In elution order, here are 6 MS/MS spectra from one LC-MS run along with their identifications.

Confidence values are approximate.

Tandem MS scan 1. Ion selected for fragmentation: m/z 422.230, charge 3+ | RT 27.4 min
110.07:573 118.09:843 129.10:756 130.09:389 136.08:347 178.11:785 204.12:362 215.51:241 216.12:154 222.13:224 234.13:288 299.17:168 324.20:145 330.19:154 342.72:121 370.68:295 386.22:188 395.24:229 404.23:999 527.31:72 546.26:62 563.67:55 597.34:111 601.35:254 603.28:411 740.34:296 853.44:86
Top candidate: LNALIHGGGQER
Confidence in the match: probable, 90%
Mods: none
Backbone bonds with an ion: 5 of 11
Explained peaks:
ion	m/z
y5	546.26
y6 +G	603.28
y7 +H	740.34
y7 2+	370.68
y8 +I	853.44
b3 +LNA	299.17
immonium H	110.07

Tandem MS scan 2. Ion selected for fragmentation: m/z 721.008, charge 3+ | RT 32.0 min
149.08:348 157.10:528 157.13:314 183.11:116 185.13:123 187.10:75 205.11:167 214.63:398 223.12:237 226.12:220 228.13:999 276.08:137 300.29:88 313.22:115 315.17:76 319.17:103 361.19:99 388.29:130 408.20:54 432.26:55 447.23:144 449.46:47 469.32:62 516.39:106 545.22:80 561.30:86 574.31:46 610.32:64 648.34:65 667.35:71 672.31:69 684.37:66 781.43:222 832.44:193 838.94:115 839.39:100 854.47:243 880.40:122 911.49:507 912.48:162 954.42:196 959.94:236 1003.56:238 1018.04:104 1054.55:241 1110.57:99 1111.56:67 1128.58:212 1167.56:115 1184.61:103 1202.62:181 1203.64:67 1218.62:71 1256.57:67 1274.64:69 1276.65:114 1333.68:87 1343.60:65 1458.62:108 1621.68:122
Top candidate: KNPTVYDSSSKDDYEISGR
Confidence in the match: probable, 90%
Mods: none
Backbone bonds with an ion: 10 of 18
Explained peaks:
ion	m/z
y3 +SGR	319.17
y4 +I	432.26
y5 +E	561.30
y7 +DY	839.39
y8 +D	954.42
y11 +SSK	1256.57
y12 +S	1343.60
y12 2+	672.31
y13 +D	1458.62
y14 +Y	1621.68
y17 2+ +PTV	959.94
b2-NH3	226.12

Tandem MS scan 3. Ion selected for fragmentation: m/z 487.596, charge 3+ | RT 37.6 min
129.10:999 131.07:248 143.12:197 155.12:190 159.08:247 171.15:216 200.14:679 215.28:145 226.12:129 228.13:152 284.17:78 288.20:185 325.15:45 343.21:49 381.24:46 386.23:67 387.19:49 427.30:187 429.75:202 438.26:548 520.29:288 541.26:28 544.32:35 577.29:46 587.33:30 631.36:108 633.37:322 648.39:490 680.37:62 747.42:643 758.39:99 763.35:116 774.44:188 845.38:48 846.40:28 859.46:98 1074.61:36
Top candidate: TGEVSKDISFLHK
Confidence in the match: probable, 90%
Mods: none
Backbone bonds with an ion: 8 of 12
Explained peaks:
ion	m/z
y2 +HK	284.17
y4 +FL	544.32
y5 +S	631.36
y7 +DI	859.46
y9 +SK	1074.61
y10 2+ +V	587.33
y12 2+ +GE	680.37
b2 +TG	159.08
b4 +EV	387.19
y1-H2O	129.10

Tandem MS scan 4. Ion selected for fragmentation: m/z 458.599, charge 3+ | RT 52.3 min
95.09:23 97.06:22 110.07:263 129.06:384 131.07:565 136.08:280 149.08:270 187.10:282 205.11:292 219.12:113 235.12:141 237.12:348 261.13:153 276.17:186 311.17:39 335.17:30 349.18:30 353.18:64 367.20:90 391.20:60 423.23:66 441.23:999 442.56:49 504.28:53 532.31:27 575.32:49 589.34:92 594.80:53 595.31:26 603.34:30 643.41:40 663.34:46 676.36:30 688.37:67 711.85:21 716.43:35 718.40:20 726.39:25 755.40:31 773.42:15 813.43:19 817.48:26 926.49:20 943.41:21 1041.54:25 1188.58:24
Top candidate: VKIM[Oxidation]LPTAIDTR
Confidence in the match: probable, 90%
Mods: oxidation on M4
Backbone bonds with an ion: 6 of 11
Explained peaks:
ion	m/z
y2 +TR	276.17
y3 +D	391.20
y4 +I	504.28
y5 +A	575.32
y6 +T	676.36
y7 +P	773.42
y3-H2O 2+	187.10
y7-H2O	755.40

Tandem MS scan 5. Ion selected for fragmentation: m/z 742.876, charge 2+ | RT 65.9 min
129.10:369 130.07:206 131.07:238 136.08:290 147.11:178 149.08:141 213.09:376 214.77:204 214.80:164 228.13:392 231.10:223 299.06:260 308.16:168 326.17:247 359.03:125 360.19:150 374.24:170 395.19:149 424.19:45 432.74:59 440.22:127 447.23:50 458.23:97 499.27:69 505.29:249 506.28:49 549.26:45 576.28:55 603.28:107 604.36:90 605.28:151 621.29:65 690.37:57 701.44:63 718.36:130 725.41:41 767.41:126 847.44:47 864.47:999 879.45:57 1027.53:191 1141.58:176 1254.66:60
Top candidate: ETINYPYVMNIK
Confidence in the match: confident, 99%
Mods: none
Backbone bonds with an ion: 9 of 11
Explained peaks:
ion	m/z
y1 +K	147.11
y3 +NI	374.24
y4 +M	505.29
y5 +V	604.36
y6 +Y	767.41
y7 +P	864.47
y7 2+	432.74
y8 +Y	1027.53
y9 +N	1141.58
y10 +I	1254.66
b2 +ET	231.10
b4 +IN	458.23
b5 +Y	621.29
y1-H2O	129.10
y7-NH3	847.44
b2-H2O	213.09
b3-H2O	326.17
b4-H2O	440.22
b5-H2O	603.28
internal IN	228.13
internal PYV	360.19
internal PYVMN	605.28
internal PYVMNI	718.36
immonium Y	136.08

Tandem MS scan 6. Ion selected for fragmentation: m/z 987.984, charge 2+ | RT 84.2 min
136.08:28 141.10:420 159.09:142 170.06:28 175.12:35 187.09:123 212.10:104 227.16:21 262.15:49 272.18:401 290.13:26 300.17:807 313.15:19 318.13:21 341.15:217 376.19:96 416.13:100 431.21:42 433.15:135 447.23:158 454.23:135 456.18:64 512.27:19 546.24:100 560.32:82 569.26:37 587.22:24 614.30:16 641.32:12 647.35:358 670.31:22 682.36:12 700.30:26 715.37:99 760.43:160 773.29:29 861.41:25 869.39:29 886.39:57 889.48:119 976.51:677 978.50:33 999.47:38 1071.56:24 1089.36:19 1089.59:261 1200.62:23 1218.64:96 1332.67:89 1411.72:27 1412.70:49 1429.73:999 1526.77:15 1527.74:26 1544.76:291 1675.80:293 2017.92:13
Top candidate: IWMDPNEISEISLANSR
Confidence in the match: confident, 99%
Mods: none
Backbone bonds with an ion: 15 of 16
Explained peaks:
ion	m/z
y1 +R	175.12
y2 +S	262.15
y3 +N	376.19
y4 +A	447.23
y5 +L	560.32
y6 +S	647.35
y7 +I	760.43
y8 +E	889.48
y9 +S	976.51
y10 +I	1089.59
y11 +E	1218.64
y12 +N	1332.67
y13 +P	1429.73
y13 2+	715.37
y14 +D	1544.76
y15 +M	1675.80
b2 +IW	300.17
b3 +M	431.21
b4 +D	546.24
b7 +PNE	886.39
b8 +I	999.47
y11-H2O	1200.62
y13-H2O	1411.72
y13-NH3	1412.70
y14-NH3	1527.74
a2	272.18
internal PN	212.10
internal WM-CO	290.13
internal WM	318.13
internal PNE	341.15
internal WMD	433.15
internal PNEI	454.23
internal DPNE	456.18
internal PNEISE	670.31
immonium W	159.09

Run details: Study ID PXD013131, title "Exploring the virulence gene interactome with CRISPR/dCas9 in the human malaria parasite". Material from Plasmodium falciparum 3D7 was analysed. Formaldehyde cross-linked ring-stage parasites, nuclear chromatin sonicated, anti-HA immunoprecipitation of dCas9-3HA, on-bead trypsin/LysC digestion, C18 StageTip desalting; nanoLC-MS/MS data-dependent label-free on Q Exactive HF-X. The sample: strain: 3D7. The peptides result from digestion with trypsin. Spectra from Q Exactive HF-X, fragmentation method HCD.